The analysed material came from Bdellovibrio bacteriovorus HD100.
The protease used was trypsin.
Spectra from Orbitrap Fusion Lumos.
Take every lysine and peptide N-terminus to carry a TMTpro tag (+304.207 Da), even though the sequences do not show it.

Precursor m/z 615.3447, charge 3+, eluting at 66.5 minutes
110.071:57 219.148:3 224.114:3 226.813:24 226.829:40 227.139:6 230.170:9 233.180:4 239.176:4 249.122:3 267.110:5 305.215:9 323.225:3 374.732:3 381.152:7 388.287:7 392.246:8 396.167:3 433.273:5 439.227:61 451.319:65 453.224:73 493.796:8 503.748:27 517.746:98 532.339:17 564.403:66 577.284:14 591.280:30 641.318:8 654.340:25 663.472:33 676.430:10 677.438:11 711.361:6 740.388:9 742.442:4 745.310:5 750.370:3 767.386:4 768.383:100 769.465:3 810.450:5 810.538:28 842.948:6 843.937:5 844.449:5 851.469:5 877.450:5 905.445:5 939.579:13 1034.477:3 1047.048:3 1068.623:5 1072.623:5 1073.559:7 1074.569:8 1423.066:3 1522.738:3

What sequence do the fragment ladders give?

The uncharged mass of the precursor at m/z 615.3447 (3+) is 1843.012 Da.

From the C-terminus, the y series, with water plus one proton (19.018) as its origin:
y1 451.319: +432.301 = K(+304.21)
y2 564.403: +113.084 = L/I
y3 663.472: +99.069 = V
y4 810.538: +147.066 = F
y5 939.579: +129.041 = E
Last y ion to MH+: 904.44 = a gap of unknown composition

Reading from the N-terminal end, the b series starts at a proton (1.007):
b1 392.246: +391.239 = S with the terminal +304.21
b3 654.340: +262.094 = a gap that fits D + F, or M + M (order open)
b4 711.361: +57.021 = G
b5 768.383: +57.022 = G
b6 905.445: +137.062 = H
b7 1034.477: +129.032 = E

These steps get as far as S<262.094>GGHEFVLK, leaving the gaps open. Each L may be isoleucine.

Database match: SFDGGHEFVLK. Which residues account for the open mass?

FD accounts for the 262.094 gap (calc. 262.095).
Its calculated mass is 1843.013 Da, and the precursor gives 1843.012.

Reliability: very high, 99%
Peaks accounted for: 451.319 [y1]; 564.403 [y2]; 663.472 [y3]; 810.538 [y4]; 939.579 [y5]; 392.246 [b1]; 654.340 [b3]; 711.361 [b4]; 768.383 [b5]; 905.445 [b6]; 453.224 [b6++]; 1034.477 [b7]; 517.746 [b7++]; 591.280 [b8++]; 750.370 [b5-H2O]; 740.388 [a5]; 877.450 [a6]; 267.110 [internal-HE]; 381.152 [internal-GGHE]; 110.071 [immonium H]; 305.215 [cleaved tag]